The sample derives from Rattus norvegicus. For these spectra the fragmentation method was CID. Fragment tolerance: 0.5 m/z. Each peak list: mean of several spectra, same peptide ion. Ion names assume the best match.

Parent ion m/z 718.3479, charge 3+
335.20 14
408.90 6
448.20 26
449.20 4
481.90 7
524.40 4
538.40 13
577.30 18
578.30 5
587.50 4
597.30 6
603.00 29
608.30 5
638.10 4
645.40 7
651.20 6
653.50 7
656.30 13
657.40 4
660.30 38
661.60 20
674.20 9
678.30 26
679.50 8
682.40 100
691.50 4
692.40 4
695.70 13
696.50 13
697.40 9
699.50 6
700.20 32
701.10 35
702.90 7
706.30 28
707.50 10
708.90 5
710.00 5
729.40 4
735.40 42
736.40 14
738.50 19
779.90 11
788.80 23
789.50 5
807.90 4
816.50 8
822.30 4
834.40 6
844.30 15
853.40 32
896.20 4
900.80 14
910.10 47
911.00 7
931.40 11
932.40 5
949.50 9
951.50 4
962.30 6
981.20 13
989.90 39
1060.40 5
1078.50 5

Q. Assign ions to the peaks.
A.
* 335.20 = y2
* 448.20 = y3
* 449.20 = y3 isotope
* 481.90 = b10²⁺
* 538.40 = b11²⁺
* 577.30 = y4
* 578.30 = y4 isotope
* 603.00 = b12²⁺
* 608.30 = b7
* 660.30 = b13²⁺
* 678.30 = y5
* 701.10 = b14-H2O²⁺
* 710.00 = b14²⁺
* 729.40 = b15-H2O²⁺
* 735.40 = y6
* 736.40 = y6 isotope
* 738.50 = b15²⁺
* 779.90 = b16-H2O²⁺
* 788.80 = b16²⁺
* 816.50 = b9-NH3 or y7-H2O
* 834.40 = y7
* 853.40 = b17²⁺
* 910.10 = b18²⁺
* 931.40 = y8-H2O
* 949.50 = y8
* 981.20 = b19-H2O²⁺
* 989.90 = b19²⁺
* 1078.50 = y9

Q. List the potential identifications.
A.
1) AAGAHLSPQELEDVGTELC(+57.02)R (confidence 99%)